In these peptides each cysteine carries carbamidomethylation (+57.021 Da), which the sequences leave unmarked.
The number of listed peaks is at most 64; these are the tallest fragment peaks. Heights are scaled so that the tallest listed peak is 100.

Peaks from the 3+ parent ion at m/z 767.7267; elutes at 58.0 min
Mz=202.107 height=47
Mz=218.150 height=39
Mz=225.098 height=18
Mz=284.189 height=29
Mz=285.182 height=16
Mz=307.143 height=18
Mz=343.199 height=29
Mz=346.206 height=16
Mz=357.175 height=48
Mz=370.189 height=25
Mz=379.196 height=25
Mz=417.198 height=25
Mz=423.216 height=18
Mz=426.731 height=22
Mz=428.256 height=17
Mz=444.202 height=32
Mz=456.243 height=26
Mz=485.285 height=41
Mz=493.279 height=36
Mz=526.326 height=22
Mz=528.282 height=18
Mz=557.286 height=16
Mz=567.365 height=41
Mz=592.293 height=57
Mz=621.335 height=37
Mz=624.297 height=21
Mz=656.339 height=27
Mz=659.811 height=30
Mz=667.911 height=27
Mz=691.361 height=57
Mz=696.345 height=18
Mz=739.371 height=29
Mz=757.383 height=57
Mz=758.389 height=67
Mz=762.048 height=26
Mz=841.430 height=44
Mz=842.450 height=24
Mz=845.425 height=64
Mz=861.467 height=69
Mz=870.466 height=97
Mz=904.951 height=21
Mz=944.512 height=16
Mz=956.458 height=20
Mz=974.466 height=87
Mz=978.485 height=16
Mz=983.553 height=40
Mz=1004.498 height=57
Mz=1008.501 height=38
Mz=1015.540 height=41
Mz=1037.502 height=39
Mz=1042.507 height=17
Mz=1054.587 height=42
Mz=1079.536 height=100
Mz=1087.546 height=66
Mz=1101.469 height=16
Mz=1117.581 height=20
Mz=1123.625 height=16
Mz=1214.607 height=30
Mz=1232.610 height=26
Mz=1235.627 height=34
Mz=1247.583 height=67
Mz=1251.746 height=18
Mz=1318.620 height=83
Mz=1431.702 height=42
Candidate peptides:
1. KVDGQQTIIACIESHQFQAK | 99%
Mods: only the fixed ones
Theoretical neutral mass: 2300.1583 Da
Explained intensity: 55%
Cleavages seen: 16 of 19
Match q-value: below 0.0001
Peak annotations: 218.150: y2; 225.098: internal SH; 343.199: b3; 346.206: y3; 370.189: b7-H2O^2+; 379.196: b7^2+; 423.216: y7^2+; 426.731: b8-H2O^2+; 493.279: y4; 528.282: b5; 621.335: y5; 624.297: y10^2+; 656.339: b6; 659.811: y11^2+; 739.371: b7-H2O; 757.383: b7; 758.389: y6; 762.048: precursor-NH3^3+; 845.425: y7; 870.466: b8; 904.951: b16^2+; 956.458: y8-H2O; 974.466: y8; 978.485: b17^2+; 983.553: b9; 1037.502: y18^2+; 1042.507: b18^2+; 1054.587: b10; 1087.546: y9; 1214.607: b11; 1247.583: y10; 1318.620: y11; 1431.702: y12
Probable second peptide in the scan: ADIGVAM[Oxidation]GIVGSDVSK [z=2] - 357.175: b4; 456.243: b5; 592.293: y6; 691.361: y7; 861.467: y9; 1008.501: y10; 1079.536: y11; 1235.627: y13

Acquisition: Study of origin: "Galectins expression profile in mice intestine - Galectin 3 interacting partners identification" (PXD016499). Species of origin: Mus musculus. Sample conditions: strain: C57BL/6; material: jejunum enterocytes. The digesting enzyme was trypsin. The fragments were produced by HCD.